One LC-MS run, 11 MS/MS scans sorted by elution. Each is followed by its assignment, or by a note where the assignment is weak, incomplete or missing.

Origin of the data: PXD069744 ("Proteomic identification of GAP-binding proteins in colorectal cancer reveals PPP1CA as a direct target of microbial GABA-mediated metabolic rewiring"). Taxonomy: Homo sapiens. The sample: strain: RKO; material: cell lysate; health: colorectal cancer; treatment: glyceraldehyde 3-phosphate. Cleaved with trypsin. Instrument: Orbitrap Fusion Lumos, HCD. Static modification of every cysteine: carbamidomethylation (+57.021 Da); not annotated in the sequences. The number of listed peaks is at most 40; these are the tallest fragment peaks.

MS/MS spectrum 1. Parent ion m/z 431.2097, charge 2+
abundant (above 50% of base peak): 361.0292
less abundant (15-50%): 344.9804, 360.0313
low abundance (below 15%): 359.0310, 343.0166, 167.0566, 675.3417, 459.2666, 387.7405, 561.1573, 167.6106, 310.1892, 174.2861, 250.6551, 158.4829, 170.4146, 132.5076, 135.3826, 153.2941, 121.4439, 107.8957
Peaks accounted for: no ion series assigned
Call: none found

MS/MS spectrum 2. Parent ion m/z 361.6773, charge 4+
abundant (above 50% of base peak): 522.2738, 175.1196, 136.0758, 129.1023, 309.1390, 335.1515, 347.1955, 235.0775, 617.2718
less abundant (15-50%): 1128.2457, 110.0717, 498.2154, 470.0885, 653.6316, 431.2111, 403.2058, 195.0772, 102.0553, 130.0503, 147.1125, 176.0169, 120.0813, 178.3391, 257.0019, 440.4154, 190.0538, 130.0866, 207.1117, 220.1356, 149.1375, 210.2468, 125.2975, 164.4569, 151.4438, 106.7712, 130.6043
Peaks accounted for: no ion series assigned
Call: none found

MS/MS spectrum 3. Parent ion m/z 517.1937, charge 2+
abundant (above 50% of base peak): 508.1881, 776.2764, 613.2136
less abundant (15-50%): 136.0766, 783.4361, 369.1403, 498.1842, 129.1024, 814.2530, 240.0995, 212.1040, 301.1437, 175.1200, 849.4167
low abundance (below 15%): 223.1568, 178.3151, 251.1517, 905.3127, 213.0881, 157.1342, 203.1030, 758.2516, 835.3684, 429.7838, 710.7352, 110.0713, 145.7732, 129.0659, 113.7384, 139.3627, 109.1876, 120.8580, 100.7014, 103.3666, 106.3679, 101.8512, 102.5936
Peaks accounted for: no ion series assigned
Call: no reliable match

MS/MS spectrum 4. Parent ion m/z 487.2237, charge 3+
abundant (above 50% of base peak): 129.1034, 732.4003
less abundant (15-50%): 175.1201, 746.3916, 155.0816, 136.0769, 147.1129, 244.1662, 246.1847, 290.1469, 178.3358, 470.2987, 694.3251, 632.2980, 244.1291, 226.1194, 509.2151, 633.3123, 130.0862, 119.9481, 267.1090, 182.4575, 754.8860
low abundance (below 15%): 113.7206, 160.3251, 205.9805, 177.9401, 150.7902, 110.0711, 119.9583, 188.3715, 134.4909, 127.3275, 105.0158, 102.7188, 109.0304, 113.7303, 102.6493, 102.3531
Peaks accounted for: no ion series assigned
Call: not identified

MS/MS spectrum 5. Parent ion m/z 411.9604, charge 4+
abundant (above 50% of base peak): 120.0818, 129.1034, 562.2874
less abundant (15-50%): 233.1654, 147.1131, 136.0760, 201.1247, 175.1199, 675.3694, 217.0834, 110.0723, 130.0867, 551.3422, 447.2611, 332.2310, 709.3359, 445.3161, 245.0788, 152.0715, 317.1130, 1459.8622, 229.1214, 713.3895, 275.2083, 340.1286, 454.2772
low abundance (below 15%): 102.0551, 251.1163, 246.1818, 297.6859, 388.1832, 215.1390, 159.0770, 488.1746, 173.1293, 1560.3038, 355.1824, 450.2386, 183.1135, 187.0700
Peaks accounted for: no ion series assigned
Call: unknown

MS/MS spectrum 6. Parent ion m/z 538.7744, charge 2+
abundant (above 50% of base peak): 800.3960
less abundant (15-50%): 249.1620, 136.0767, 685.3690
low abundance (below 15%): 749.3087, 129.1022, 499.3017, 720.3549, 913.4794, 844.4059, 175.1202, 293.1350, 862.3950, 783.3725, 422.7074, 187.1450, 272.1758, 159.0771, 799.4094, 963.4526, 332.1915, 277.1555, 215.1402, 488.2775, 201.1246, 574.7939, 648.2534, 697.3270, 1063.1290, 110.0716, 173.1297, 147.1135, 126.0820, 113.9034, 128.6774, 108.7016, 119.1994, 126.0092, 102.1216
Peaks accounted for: no ion series assigned
Call: unknown

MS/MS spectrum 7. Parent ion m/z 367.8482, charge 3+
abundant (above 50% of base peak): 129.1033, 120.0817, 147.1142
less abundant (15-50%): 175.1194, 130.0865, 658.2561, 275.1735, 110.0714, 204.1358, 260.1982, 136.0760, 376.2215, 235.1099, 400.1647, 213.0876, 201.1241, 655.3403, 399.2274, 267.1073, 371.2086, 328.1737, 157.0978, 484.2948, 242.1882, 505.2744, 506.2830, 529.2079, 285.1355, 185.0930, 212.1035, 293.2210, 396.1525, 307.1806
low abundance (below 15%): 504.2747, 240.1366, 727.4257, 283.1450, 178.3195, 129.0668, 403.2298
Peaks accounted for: no ion series assigned
Call: unidentified

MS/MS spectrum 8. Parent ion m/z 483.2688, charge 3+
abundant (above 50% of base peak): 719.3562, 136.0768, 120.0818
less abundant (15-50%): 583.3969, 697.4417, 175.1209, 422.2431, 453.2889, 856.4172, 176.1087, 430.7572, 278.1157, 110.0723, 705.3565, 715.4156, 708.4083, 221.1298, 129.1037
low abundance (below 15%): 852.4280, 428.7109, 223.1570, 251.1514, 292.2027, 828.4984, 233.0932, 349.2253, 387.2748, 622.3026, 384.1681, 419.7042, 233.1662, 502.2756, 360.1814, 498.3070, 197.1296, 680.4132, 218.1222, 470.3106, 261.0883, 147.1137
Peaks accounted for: no ion series assigned
Call: unidentified

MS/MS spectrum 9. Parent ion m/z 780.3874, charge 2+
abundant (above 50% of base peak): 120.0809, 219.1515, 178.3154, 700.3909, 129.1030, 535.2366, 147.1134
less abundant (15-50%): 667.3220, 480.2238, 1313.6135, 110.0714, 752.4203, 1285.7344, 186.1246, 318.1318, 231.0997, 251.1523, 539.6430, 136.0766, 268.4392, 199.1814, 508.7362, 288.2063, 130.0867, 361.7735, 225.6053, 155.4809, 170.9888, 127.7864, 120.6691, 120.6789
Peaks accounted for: no ion series assigned
Call: unidentified

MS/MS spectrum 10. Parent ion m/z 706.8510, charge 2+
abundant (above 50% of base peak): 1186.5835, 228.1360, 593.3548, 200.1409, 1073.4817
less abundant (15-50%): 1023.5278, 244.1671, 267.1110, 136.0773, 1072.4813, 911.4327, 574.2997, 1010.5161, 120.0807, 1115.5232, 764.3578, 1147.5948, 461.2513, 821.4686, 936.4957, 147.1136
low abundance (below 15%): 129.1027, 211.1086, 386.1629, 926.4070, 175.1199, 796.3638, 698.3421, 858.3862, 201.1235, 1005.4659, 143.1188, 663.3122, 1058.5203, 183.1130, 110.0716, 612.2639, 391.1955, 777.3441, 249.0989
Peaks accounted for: 175.1199 y1+ +R | 796.3638 y6+ | 1072.4813 y8+ +FE | 228.1360 b2+ +VQ | 211.1086 b2-NH3+ | 1005.4659 b8-H2O+ | 200.1409 a2+ | 698.3421 p-NH3++ | 120.0807 imm. F | 136.0773 imm. Y
Call: VQIFEYNENTR
Probability correct: 60%

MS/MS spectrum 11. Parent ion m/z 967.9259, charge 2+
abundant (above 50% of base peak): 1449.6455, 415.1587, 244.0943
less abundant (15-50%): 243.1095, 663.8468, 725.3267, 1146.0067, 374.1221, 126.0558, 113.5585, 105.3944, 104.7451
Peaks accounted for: 1449.6455 y12+ | 725.3267 y12++ | 244.0943 b2+ +NE | 415.1587 b4+ +NG | 243.1095 internal-NGA | 374.1221 internal-EDE
Call: NENGAPEDEENFEEAIK
Probability correct: 60%